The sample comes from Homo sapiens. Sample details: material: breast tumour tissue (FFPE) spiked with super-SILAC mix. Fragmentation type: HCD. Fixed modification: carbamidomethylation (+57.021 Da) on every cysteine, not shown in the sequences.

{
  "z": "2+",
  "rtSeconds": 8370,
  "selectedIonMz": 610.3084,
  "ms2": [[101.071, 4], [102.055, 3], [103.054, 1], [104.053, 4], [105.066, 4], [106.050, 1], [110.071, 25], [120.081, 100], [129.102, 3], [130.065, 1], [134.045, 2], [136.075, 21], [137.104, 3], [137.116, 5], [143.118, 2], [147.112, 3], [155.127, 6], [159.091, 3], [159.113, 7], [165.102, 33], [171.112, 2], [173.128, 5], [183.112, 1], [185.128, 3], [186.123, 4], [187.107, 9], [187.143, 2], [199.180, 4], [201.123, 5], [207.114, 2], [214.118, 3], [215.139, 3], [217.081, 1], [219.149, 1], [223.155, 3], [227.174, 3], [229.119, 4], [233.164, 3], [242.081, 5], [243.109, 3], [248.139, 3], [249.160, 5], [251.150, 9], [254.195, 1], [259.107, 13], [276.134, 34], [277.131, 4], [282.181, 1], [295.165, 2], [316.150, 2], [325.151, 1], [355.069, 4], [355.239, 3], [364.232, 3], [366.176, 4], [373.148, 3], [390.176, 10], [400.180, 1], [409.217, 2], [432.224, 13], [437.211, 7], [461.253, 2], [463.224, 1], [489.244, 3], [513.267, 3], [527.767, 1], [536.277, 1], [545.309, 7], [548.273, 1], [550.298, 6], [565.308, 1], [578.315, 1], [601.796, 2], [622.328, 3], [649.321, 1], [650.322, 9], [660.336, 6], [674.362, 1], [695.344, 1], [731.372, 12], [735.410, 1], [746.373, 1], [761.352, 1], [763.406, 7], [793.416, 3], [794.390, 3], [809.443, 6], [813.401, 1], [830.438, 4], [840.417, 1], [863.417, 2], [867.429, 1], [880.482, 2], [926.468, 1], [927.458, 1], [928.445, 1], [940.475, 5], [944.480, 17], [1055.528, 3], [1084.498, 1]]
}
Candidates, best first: {"FQNVADLHLY": 0.99}
PTMs: none | Calculated mass: 1218.6033 Da | Error: -0.9 ppm | Cleavages seen: 7 of 9 | Species: Homo sapiens | Residues the ladder does not order: F1-Q2, L9-Y10
Peaks accounted for:
  101.071 Imm-Q
  110.071 Imm-H
  120.081 Imm-F
  136.075 Imm-Y
  143.118 internal-VA-CO
  171.112 internal-VA
  186.123 internal-NV-CO
  201.123 internal-DL-CO
  214.118 internal-NV
  223.155 internal-LH-CO
  229.119 internal-DL
  243.109 internal-QN
  248.139 a2
  251.150 internal-LH
  259.107 b2-NH3
  276.134 b2
  295.165 y2
  364.232 internal-LHL
  366.176 internal-DLH
  373.148 b3-NH3
  390.176 b3
  400.180 internal-NVAD
  432.224 y3
  437.211 internal-ADLH
  461.253 a4
  463.224 b8(2+)
  489.244 b4
  527.767 y9-H2O(2+)
  545.309 y4
  601.796 precursor-NH3(2+)
  660.336 y5
  731.372 y6
  830.438 y7
  926.468 y8-H2O
  927.458 y8-NH3
  944.480 y8